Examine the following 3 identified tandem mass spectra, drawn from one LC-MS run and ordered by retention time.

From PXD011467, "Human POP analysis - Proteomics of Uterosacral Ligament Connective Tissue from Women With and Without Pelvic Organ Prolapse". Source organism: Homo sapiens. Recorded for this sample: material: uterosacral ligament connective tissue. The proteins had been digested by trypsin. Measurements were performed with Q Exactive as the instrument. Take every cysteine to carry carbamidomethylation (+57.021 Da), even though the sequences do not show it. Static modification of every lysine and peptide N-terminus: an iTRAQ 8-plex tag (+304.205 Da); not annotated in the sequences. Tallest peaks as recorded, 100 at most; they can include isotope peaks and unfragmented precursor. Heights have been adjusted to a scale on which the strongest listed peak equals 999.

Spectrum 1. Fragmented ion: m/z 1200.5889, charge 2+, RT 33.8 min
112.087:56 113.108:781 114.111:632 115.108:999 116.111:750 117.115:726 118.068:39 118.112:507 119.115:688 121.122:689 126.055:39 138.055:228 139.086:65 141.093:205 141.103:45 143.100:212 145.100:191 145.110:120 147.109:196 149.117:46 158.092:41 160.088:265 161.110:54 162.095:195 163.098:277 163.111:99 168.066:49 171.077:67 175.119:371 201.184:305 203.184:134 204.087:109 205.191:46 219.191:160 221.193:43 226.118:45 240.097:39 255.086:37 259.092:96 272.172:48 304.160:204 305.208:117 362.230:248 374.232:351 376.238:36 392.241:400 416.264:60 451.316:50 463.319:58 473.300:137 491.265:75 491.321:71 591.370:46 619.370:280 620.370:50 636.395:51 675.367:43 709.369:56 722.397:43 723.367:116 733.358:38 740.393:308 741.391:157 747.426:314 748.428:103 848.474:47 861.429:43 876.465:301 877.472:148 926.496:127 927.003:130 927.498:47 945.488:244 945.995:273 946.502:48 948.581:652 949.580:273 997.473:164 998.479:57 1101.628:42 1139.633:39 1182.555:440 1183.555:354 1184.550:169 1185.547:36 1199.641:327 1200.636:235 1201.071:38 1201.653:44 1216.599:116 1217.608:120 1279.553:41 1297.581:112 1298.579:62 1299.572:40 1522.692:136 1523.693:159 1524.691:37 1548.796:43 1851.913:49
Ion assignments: 175.119 (y1 +R); 304.160 (y2 +E); 740.393 (y6); 997.473 (y8 +PC); 1182.555 (y11 +GGA); 1297.581 (y12 +N[+0.9840]); 1522.692 (y14 +PQ); 392.241 (b1 +S); 619.370 (b3 +VQ); 747.426 (b4 +Q); 876.465 (b5 +E); 1216.599 (b8 +PQN[+0.9840]); 158.092 (y1-NH3); 723.367 (y6-NH3); 1279.553 (y12-H2O); 473.300 (b2-H2O); 463.319 (a2); 591.370 (a3); 848.474 (a5); 226.118 (GAP internal); 112.087 (immonium R-NH3); 113.108 (reporter); 114.111 (reporter); 115.108 (reporter); 116.111 (reporter); 117.115 (reporter); 118.112 (reporter); 119.115 (reporter); 121.122 (reporter); 620.370 (b3 isotope); 741.391 (y6 isotope); 748.428 (b4 isotope); 877.472 (b5 isotope); 998.479 (y8 isotope); 1183.555 (y11 isotope); 1184.550 (y11 2nd isotope); 1185.547 (y11 3rd isotope); 1217.608 (b8 isotope); 1298.579 (y12 isotope); 1299.572 (y12 2nd isotope); 1523.693 (y14 isotope); 1524.691 (y14 2nd isotope)
Suggested sequence: SVQQEPQN[+0.9840]GGAPCPPLEER with an M+2 precursor (90%)

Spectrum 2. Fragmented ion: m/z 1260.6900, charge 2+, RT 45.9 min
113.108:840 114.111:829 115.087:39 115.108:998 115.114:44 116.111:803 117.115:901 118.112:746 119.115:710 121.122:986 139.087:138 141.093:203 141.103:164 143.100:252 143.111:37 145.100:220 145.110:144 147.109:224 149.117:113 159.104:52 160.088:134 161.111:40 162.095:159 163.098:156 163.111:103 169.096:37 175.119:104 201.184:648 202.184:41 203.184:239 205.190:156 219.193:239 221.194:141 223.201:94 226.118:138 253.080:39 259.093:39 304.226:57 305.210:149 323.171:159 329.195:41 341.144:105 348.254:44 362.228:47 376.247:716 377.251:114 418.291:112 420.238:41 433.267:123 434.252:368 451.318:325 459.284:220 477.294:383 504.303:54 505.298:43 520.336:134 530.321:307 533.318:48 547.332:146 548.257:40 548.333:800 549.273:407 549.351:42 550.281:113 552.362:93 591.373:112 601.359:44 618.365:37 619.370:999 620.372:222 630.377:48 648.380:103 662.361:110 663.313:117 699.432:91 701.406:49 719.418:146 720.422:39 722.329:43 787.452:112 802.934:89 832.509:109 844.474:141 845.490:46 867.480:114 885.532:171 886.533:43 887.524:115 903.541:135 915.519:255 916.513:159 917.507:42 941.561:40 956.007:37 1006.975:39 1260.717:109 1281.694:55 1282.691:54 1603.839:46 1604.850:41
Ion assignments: 451.318 (y1 +K); 552.362 (y2 +T); 699.432 (y3 +F); 941.561 (y5 +LE); 1281.694 (y8 +PQD); 1603.839 (y11 +PPQ); 376.247 (b1 +A); 477.294 (b2 +T); 548.333 (b3 +A); 619.370 (b4 +A); 787.452 (b6 +PA); 844.474 (b7 +G); 915.519 (b8 +A); 459.284 (b2-H2O); 530.321 (b3-H2O); 601.359 (b4-H2O); 348.254 (a1); 520.336 (a3); 591.373 (a4); 887.524 (a8); 226.118 (PAG internal); 323.171 (PPQ internal); 341.144 (PQD internal); 305.210 (tag ion); 113.108 (reporter); 114.111 (reporter); 115.108 (reporter); 115.114 (reporter); 116.111 (reporter); 117.115 (reporter); 118.112 (reporter); 119.115 (reporter); 121.122 (reporter); 377.251 (b1 isotope); 620.372 (b4 isotope); 1282.691 (y8 isotope); 1604.850 (y11 isotope)
Suggested sequence: ATAAPAGAPPQPQDLEFTK with an M+2 precursor (99%)

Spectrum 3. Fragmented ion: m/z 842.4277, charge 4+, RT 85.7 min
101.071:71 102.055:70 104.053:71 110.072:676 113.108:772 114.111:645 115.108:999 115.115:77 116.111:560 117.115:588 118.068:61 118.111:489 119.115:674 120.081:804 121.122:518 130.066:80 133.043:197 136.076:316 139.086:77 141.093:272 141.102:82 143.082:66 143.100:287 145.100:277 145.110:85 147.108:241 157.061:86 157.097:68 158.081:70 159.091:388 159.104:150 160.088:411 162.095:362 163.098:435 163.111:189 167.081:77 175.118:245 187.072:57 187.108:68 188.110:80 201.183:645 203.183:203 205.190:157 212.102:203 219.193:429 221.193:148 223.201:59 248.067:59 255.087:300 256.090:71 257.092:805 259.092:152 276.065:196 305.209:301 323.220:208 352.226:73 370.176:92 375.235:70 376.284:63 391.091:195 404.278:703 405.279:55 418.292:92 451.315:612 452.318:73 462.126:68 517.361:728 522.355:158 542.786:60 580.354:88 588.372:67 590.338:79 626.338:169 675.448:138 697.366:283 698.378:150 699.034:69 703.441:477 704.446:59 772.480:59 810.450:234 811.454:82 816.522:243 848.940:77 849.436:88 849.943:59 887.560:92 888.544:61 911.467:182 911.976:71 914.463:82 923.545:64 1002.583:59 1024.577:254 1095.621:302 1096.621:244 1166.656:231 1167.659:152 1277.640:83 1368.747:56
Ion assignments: 175.118 (y1 +R); 375.235 (y3 +SL); 626.338 (y5 +NH); 697.366 (y6 +A); 810.450 (y7 +L); 923.545 (y8 +L); 1024.577 (y9 +T); 1095.621 (y10 +A); 1166.656 (y11 +A); 404.278 (b1 +V); 517.361 (b2 +L); 703.441 (b3 +W); 816.522 (b4 +L); 887.560 (b5 +A); 1002.583 (b6 +D); 1277.640 (b8 +CD); 376.284 (a1); 675.448 (a3); 391.091 (DCD internal); 462.126 (ADCD internal); 110.072 (immonium H); 133.043 (immonium C(cam)); 159.091 (immonium W); 305.209 (tag ion); 113.108 (reporter); 114.111 (reporter); 115.108 (reporter); 115.115 (reporter); 116.111 (reporter); 117.115 (reporter); 118.111 (reporter); 119.115 (reporter); 121.122 (reporter); 405.279 (b1 isotope); 704.446 (b3 isotope); 811.454 (y7 isotope); 1096.621 (y10 isotope); 1167.659 (y11 isotope)
Suggested sequence: VLWLADCDVSDSSCSSLAATLLANHSLR with an M+1 precursor (99%)